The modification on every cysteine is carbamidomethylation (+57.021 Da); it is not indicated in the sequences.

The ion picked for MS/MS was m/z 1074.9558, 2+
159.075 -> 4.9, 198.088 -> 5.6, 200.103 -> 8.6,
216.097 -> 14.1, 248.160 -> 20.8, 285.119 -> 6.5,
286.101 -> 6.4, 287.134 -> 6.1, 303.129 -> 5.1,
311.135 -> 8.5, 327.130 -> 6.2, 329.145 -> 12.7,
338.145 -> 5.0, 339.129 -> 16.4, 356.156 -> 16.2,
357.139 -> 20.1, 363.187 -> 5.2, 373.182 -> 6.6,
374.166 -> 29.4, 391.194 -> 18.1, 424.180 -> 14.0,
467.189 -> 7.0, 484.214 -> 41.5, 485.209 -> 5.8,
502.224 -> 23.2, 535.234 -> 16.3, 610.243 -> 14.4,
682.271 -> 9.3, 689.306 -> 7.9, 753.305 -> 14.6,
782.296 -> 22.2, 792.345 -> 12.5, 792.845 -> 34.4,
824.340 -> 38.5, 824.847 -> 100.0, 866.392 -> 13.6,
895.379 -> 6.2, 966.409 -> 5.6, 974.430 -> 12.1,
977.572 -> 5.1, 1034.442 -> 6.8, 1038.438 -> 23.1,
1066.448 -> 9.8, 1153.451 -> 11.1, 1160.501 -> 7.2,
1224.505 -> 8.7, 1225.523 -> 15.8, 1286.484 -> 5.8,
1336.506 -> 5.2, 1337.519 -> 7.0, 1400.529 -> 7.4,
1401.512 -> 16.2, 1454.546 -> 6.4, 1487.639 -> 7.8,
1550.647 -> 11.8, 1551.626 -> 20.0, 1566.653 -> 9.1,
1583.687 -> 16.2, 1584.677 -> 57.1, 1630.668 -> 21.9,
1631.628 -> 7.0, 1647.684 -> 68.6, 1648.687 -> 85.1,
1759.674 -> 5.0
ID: QSSAQPPNDADGDIAM(+15.99)GDDTK
Estimated probability: 99%
Also possible: none close
Modified residues: oxidation on M16; Formula: C84H133N25O39S; Calculated monoisotopic mass: 2147.8913 Da; Share of listed intensity explained: 54%; Protein: PCI domain-containing protein (SMACR_03664, A0A8S9A1V5); Protein's organism: Sordaria macrospora; Neutral mass: 2147.897 Da
Fragment assignments: 159.075 -> internal-SA, 198.088 -> b2-H2O+, 200.103 -> internal-AQ, 216.097 -> b2+, 248.160 -> y2+, 285.119 -> b3-H2O+, 286.101 -> b3-NH3+, 287.134 -> internal-SAQ, 303.129 -> b3+, 327.130 -> internal-PND, 356.156 -> b4-H2O+, 357.139 -> b4-NH3+, 363.187 -> y3+, 374.166 -> b4+, 424.180 -> internal-PPND, 484.214 -> b5-H2O+, 502.224 -> b5+, 535.234 -> y5+, 610.243 -> internal-PPNDAD, 682.271 -> y6+, 689.306 -> y7-CH4SO+, 753.305 -> y7+, 792.345 -> y16-CH4SO++, 824.340 -> y16++, 866.392 -> y8+, 1038.438 -> y10+, 1066.448 -> parent-NH3++, 1160.501 -> y12-CH4SO+, 1224.505 -> y12+, 1583.687 -> y16-CH4SO+, 1647.684 -> y16+, 1648.687 -> y16+ 13C

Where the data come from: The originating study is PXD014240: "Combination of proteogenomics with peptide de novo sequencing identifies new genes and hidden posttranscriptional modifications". The sample comes from Sordaria macrospora. The sample: strain: R19027 (wild type); genotype: wild type; genome: PRJNA391581; material: mycelium; time: 7 days; medium: BMM liquid medium; method: trypsin digestion, pH 8. Peptides were produced with trypsin as the protease.